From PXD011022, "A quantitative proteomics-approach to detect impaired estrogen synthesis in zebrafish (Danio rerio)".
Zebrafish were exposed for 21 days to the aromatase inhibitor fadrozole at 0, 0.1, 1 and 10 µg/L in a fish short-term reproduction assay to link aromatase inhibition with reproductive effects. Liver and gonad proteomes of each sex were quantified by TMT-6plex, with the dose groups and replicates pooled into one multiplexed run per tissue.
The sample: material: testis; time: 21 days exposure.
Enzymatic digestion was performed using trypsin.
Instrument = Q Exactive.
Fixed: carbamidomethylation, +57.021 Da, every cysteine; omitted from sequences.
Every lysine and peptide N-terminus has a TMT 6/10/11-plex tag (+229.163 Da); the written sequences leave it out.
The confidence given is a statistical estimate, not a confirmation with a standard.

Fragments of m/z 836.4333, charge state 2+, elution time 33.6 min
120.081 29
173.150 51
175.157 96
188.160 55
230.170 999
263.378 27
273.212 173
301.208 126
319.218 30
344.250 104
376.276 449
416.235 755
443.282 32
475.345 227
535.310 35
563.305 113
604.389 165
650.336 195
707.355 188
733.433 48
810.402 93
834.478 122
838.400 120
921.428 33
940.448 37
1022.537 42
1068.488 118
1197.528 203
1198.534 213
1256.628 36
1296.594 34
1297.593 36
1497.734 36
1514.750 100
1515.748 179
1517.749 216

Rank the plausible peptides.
{"ADFSGMTEEVK": 0.99}

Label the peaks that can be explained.
imm. F: 120.08
intact tag: 230.17
a1+: 273.21
b1+: 301.21
y1+: 376.28
b2+: 416.24
y2+: 475.35
a3+: 535.31
b3+: 563.31
y3+: 604.39
b4+: 650.34
b5+: 707.36
y4+: 733.43
a6+: 810.40
y5+: 834.48
b6+: 838.40
b7-H2O+: 921.43
y7+: 1022.54
b8+: 1068.49
b9+: 1197.53
b9+ M+1: 1198.53
y9+: 1256.63
b10+: 1296.59
b10+ M+1: 1297.59

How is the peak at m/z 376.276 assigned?
Ion y1+ is the peak at m/z 376.276: the last residue (K), charge 1+.

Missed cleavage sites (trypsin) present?
The peptide contains none.

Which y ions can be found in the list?
y1, y2, y3, y4, y5, y7 and y9.

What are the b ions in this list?
b1, b2, b3, b4, b5, b6, b8, b9 and b10.